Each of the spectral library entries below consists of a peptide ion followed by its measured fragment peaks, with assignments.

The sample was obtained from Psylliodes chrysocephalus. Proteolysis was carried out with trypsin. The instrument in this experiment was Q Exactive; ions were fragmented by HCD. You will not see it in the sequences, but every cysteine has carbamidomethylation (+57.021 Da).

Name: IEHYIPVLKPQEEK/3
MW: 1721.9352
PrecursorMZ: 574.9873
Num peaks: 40
127.087 16
129.102 100 y1-H2O
136.076 15 immonium Y
147.112 16 y1
155.081 14
201.123 21
215.139 32 a2
230.113 14
242.186 19 internal-LK
258.145 17 y2-H2O
272.172 24
276.155 15 y2
278.149 17
301.129 29 internal-HY
380.194 29 b3
396.203 16
412.729 25
414.214 22 internal-HYI
430.172 13 internal-EHY
494.277 58 y12^3
498.254 19
531.286 15
534.309 43 y9^2
539.318 25
543.256 36 b4
601.825 13
610.831 13
630.309 94 y5
656.341 41 b5
740.906 13 y12^2
741.411 14 y12^2 iso1
758.407 17 y6
824.450 31
852.464 15 b7
871.492 19 y7
898.456 16
907.463 27
920.448 18
995.510 24
1067.607 27 y9
Reliability: firm, 99%

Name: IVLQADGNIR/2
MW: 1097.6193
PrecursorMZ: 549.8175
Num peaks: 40
84.045 9 immonium Q-NH3
86.097 85 immonium L/I
101.071 17 immonium Q
102.055 9
120.081 9
129.102 10
131.118 10
136.076 13
175.119 20 y1
185.165 100 a2
213.160 89 b2
214.158 9
217.082 9
225.123 9
242.150 34
245.076 12
262.151 8
302.098 13
326.244 7 b3
353.183 7
375.235 7
378.194 11 y7-H2O^2
391.734 7
443.741 9 y8^2
459.267 30 y4
462.267 28
482.224 7
501.246 9
533.245 11
574.295 20 y5
590.324 13
645.332 69 y6
677.357 15
683.356 12
756.367 11 y7-NH3
764.391 34
773.390 43 y7
853.464 7
886.474 65 y8
985.548 7 y9
Reliability: firm, 99%

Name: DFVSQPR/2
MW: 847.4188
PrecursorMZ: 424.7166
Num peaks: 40
70.066 11 immonium P
72.081 26 immonium V
74.061 4
84.081 7
86.097 59
88.040 2 a1
102.055 4
104.053 6
120.081 15 immonium F
129.102 10
130.086 2
136.076 15
147.113 6
175.086 6
175.119 5 y1
185.092 4
185.164 4
197.128 8
215.139 48
217.096 5
235.108 100 a2
243.133 16
245.092 2 b2-H2O
255.146 8 y2-NH3
263.102 34 b2
272.172 10 y2
303.666 24
314.150 2
316.163 2
342.692 9
388.231 2
400.230 4 y3
422.238 2
460.218 2
472.293 4
487.261 45 y4
509.268 2
555.275 2
586.330 32 y5
606.325 20
Reliability: firm, 99%

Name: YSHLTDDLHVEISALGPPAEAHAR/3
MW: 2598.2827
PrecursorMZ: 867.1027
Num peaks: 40
235.107 17
244.166 15
306.144 47
370.151 9 b3-H2O
388.161 19 b3
419.228 11
424.722 49 y8^2
453.233 9 y9^2
454.252 10 y4
501.244 11 b4
541.749 22 b9^2
591.278 15 b10^2
614.354 12
655.804 54 b11^2
712.348 28 b12^2
746.856 26 b13-H2O^2
751.385 25 y7
755.862 22 b13^2
782.376 45 b14-H2O^2
791.383 20 b14^2
847.924 9 b15^2
848.437 82 y8
857.415 32
858.419 40
876.435 13 b16^2
905.458 100 y9
945.428 11 b8
953.604 28
956.456 14
957.482 14
1018.541 30 y10
1085.526 15
1086.529 26
1089.579 15 y11
1176.607 26 y12
1184.595 10
1185.598 23
1289.698 10 y13
1313.657 12
1418.744 12 y14
Reliability: firm, 99%

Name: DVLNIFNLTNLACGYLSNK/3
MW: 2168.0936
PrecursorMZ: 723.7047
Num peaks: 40
183.113 10
187.108 100 a2
200.139 32 internal-LN-CO
215.103 72 b2
216.101 10
228.134 59 internal-LN
261.156 18 y2
262.118 19 internal-FN
283.141 16
328.187 21 b3
329.127 12
329.182 12 internal-NLT
341.217 10 internal-LNI
348.187 51 y3
357.123 26
375.202 17 internal-NIF
381.121 18 internal-CGY
421.197 13 y7^2
442.229 44 b4
456.191 10
461.273 28 y4
555.317 27 b5
556.312 12
568.809 23
624.340 15 y5
681.356 48 y6
686.412 20
702.386 11 b6
703.379 12
800.490 12
816.435 12 b7
841.387 89 y7
844.475 11
912.424 80 y8
929.512 14 b8
991.550 15
1025.504 17 y9
1136.631 12
1139.556 27 y10
1240.605 17 y11
Reliability: firm, 99%

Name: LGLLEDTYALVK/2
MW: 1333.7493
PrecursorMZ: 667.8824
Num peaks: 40
104.053 12
120.081 13
129.102 11 y1-H2O
136.076 10 immonium Y
143.118 12 a2
147.113 19 y1
171.113 24 b2
173.129 9
175.119 17
183.113 9
185.165 100
199.180 18
200.139 55
201.123 9
213.160 49
227.176 11
228.134 21
239.175 14
243.134 11
246.181 10 y2
272.105 13
284.197 67 b3
292.078 12
369.286 10
660.889 33
693.309 10
694.416 11 y6
725.468 22
744.407 38
776.421 12
809.441 31 y7
826.396 9
841.944 14
857.492 38
938.483 57 y8
970.576 13
1051.567 40 y9
1107.552 9
1221.667 14 y11
1320.771 17
Reliability: firm, 99%